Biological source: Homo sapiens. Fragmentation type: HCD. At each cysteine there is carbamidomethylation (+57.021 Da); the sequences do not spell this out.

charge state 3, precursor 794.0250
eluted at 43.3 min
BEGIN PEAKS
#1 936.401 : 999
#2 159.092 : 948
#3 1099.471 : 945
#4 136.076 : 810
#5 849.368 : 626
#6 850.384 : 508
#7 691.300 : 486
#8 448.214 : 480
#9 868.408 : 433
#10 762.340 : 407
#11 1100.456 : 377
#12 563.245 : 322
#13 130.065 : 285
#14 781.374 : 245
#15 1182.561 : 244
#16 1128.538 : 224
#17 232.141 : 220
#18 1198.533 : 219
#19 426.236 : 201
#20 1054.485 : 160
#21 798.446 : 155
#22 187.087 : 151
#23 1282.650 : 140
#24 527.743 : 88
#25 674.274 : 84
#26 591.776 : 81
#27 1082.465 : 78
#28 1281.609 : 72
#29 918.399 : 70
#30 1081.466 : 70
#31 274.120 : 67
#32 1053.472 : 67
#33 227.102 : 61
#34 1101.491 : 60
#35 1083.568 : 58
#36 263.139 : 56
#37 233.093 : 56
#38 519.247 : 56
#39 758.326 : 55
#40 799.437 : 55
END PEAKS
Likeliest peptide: LPTNPEESWQVYSSAQDSEGR [0.98]
PTMs: none
Theoretical neutral mass: 2379.0615 Da
Share of listed intensity explained: 82%
Bond coverage: 13 of 20
Protein's organism: Homo sapiens
Stretches of unproven order: L1-N4, P5-E7, S18-E19, G20-R21
Annotation: 136.076 immonium Y | 159.092 immonium W | 227.102 int. PE | 232.141 y2 | 263.139 int. VY | 274.120 int. SW | 426.236 b4 | 448.214 y4 | 563.245 y5 | 674.274 y6-NH3 | 691.300 y6 | 762.340 y7 | 781.374 b7 | 849.368 y8 | 850.384 b8-H2O | 868.408 b8 | 918.399 y9-H2O | 936.401 y9 | 1054.485 b9 | 1081.466 y10-H2O | 1082.465 y10-H2O M+1 | 1099.471 y10 | 1182.561 b10 | 1198.533 y11 | 1281.609 b11